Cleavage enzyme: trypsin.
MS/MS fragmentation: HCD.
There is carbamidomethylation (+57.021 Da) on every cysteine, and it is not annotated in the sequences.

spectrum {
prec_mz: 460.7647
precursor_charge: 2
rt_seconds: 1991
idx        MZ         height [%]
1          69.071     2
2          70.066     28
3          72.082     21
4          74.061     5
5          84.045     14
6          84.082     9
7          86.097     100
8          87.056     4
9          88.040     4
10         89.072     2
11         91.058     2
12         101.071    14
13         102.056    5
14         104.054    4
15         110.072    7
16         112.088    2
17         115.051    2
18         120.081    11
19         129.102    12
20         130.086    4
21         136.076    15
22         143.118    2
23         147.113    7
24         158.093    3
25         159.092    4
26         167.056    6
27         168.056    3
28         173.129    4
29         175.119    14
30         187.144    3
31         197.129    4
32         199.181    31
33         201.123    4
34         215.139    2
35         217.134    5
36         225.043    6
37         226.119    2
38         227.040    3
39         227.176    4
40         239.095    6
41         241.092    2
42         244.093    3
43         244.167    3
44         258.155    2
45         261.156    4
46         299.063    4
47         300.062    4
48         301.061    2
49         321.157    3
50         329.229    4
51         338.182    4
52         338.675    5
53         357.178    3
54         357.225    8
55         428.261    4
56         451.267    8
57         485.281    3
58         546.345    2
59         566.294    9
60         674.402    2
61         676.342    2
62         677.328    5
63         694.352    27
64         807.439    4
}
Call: LIQDLYR (99%)
Modifications: none; Calculated monoisotopic mass: 919.5127 Da; Bonds covered: 6 of 6; Residues whose order the peaks leave open: none
Explained peaks: 84.045 -> imm(Q-NH3), 86.097 -> imm(L/I), 88.040 -> imm(D), 101.071 -> imm(Q), 112.088 -> imm(R-NH3), 136.076 -> imm(Y), 158.093 -> y(1)-NH3, 175.119 -> y(1), 199.181 -> a(2), 227.176 -> b(2), 244.093 -> internal QD, 321.157 -> y(2)-NH3, 338.182 -> y(2), 338.675 -> y(5)-H2O(2+), 357.178 -> internal IQD, 451.267 -> y(3), 566.294 -> y(4), 676.342 -> y(5)-H2O, 677.328 -> y(5)-NH3, 694.352 -> y(5), 807.439 -> y(6)